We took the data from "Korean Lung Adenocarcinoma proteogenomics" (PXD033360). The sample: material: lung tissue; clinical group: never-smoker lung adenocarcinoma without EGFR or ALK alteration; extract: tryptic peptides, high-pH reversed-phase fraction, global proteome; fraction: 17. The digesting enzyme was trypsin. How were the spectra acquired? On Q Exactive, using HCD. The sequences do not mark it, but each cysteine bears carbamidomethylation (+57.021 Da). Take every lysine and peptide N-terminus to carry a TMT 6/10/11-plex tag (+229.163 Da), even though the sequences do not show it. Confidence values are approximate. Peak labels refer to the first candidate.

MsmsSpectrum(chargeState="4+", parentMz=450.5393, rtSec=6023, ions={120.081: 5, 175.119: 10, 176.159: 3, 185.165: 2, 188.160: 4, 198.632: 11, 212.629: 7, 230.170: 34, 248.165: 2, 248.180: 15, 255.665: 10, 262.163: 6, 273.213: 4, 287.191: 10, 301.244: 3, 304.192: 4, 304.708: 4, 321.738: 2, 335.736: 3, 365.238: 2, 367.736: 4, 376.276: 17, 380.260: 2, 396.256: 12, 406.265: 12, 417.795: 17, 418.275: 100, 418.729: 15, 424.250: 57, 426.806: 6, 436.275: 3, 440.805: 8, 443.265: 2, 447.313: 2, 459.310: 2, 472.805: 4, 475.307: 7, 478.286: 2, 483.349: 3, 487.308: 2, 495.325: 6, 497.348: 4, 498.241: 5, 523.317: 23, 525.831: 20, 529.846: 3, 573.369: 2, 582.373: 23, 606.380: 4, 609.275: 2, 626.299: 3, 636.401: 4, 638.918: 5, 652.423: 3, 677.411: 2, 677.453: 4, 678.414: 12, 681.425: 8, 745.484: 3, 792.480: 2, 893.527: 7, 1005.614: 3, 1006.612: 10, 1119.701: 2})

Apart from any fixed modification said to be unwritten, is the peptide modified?
No.

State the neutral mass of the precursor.
1798.128 Da. Working: subtract the proton mass 1.00728 from the m/z, then multiply by 4.

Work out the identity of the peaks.
376.276 y1 | 417.795 y3^2 | 475.307 y4^2 | 525.831 y5^2 | 582.373 y6^2 | 638.918 y7^2 | 287.191 b1 | 424.250 b2 | 212.629 b2^2 | 523.317 b3 | 262.163 b3^2 | 636.401 b4 | 573.369 y6-H2O^2 | 396.256 a2 | 495.325 a3 | 230.170 whole tag

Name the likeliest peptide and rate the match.
1. GHVILTDTKK: secure

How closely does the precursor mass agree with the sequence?
The calculated m/z equals 450.5394; accordingly, the error equals -0.2 ppm.

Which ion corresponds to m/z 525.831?
The signal at m/z 525.831 is annotated y5^2: the last 5 residues (TDTKK), charge 2+.

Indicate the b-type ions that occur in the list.
b1, b2, b3 and b4.